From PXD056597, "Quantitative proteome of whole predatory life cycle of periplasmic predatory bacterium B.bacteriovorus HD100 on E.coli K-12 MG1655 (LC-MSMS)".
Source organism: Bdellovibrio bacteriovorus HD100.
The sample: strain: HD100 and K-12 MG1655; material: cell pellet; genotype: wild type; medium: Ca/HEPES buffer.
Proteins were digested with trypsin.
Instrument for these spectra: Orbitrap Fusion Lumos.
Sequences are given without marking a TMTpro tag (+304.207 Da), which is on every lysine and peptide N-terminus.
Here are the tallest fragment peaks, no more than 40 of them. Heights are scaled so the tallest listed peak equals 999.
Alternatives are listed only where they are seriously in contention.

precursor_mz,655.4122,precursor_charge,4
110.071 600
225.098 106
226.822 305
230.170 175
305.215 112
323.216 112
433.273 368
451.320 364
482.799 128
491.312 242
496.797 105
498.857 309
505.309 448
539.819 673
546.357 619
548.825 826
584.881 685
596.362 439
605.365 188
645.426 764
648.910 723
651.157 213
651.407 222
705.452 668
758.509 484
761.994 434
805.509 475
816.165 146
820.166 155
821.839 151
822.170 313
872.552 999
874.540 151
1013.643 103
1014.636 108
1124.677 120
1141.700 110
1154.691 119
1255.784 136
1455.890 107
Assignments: 451.320 = y1 +K, 498.857 = y3^2 +LK, 584.881 = y5^2 +GD, 648.910 = y6^2 +Q, 705.452 = y7^2 +I, 761.994 = y8^2 +L, 805.509 = y9^2 +S, 433.273 = b1 +Q, 546.357 = b2 +L, 645.426 = b3 +V, 758.509 = b4 +L, 872.552 = b5 +N, 505.309 = b6^2 +H, 548.825 = b7^2 +S, 605.365 = b8^2 +L, 496.797 = b6-NH3^2, 539.819 = b7-H2O^2, 596.362 = b8-H2O^2, 651.157 = p-NH3^4, 225.098 = int. HS, 110.071 = imm H, 305.215 = whole tag, 651.407 = p-NH3^4+i
First choice: QLVLNHSLIQGDLKK 99%
Mods: only the fixed ones
Formula: C100[13C]21H207N25[15N]6O31
Theoretical neutral mass: 2617.6101 Da
Precursor error: +3.7 ppm
Share of listed intensity explained: 80%
Backbone bonds with an ion: 12 of 14
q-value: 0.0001
Protein match: Uncharacterized protein (Bd3016, Q6MIX9)
Protein positions: 250-264